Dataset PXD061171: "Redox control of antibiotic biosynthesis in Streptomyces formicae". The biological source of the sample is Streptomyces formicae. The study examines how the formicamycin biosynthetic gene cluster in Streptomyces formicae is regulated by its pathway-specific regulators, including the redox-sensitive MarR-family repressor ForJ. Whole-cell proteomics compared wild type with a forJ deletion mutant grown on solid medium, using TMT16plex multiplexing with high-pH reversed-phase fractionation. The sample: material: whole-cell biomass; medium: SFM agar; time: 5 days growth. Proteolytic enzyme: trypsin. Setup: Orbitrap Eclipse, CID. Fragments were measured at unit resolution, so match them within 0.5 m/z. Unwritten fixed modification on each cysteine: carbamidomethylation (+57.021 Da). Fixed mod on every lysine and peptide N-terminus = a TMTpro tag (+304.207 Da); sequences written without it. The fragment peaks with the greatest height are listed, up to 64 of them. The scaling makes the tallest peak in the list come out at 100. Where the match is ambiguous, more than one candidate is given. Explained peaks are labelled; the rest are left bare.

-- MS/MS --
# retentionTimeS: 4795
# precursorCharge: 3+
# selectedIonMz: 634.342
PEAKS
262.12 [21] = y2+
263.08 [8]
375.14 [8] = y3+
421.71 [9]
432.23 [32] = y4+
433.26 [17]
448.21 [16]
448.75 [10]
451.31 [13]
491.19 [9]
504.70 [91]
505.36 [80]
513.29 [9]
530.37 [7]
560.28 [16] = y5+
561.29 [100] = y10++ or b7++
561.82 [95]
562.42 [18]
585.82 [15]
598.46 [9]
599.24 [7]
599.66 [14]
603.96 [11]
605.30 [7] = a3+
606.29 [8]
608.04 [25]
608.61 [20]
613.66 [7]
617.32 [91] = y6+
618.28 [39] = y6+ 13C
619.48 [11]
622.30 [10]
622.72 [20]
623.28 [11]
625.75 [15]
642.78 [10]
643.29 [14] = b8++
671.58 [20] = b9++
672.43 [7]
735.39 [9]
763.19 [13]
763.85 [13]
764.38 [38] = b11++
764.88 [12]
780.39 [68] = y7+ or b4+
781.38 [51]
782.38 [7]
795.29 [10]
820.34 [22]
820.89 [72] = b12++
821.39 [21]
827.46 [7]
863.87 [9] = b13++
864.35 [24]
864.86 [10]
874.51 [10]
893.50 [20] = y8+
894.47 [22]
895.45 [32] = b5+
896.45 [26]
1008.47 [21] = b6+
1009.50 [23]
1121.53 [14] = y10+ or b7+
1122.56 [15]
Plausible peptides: {"QAEFDILYGQGISR": 0.99}
Modifications: only the fixed ones
Protein match: Protein RecA (recA, A0ABY3WGF8)